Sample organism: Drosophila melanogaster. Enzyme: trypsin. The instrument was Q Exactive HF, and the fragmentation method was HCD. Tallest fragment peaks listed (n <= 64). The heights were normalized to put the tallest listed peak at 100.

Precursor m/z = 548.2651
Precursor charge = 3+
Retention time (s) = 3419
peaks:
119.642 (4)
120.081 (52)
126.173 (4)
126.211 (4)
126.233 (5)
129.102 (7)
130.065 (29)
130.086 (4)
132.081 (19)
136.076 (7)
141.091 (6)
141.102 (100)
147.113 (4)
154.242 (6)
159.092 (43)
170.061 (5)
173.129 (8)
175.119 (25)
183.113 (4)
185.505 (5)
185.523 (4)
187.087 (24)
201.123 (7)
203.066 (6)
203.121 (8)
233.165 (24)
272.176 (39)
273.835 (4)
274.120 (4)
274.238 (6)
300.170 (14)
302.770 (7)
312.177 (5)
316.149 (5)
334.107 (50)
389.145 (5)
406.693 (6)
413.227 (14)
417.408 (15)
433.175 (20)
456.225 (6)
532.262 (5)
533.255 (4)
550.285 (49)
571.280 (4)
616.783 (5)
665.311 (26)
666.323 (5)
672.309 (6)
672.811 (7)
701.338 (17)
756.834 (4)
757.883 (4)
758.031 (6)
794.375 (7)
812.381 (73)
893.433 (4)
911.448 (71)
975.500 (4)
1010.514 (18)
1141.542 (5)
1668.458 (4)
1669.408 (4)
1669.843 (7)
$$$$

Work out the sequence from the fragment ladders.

The neutral mass of the precursor (m/z 548.2651, 3+) is 1641.773 Da.

Start at 19.018 (water plus a proton) and follow the y series from the C-terminus:
y1 175.119: +156.101 = R
y2 312.177: +137.058 = H
y3 413.227: +101.050 = T
y4 550.285: +137.058 = H
y5 665.311: +115.026 = D
y6 812.381: +147.070 = F
y7 911.448: +99.067 = V
y8 1010.514: +99.066 = V
y9 1141.542: +131.028 = M
The gap from the last y ion to the whole peptide (MH+) is 501.24, which corresponds to a gap that this step does not resolve

Putting the steps together: [501.24 Da]MVVFDHTHR. This is not a full sequence.

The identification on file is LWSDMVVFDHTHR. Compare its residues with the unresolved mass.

501.24: LWSD, 501.222 by calculation
Peptide mass: 1641.772 Da (calculated).

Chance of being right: 0.98
Ions assigned: 812.381: y6 | 911.448: y7 | 120.081: Imm-F | 334.107: SDM internal | 550.285: y4 | 159.092: Imm-W | 272.176: a2 | 665.311: y5 | 175.119: y1 | 433.175: SDMV internal | 1010.514: y8 | 413.227: y3 | 300.170: b2 | 794.375: y6-H2O | 672.811: y11^2 iso1 | 456.225: y7^2 | 406.693: y6^2 | 672.309: y11^2 | 203.066: SD internal | 1141.542: y9 | 389.145: WSD internal | 312.177: y2 | 571.280: y9^2 | 756.834: y12-NH3^2 | 274.120: WS internal | 893.433: y7-H2O | 533.255: y4-NH3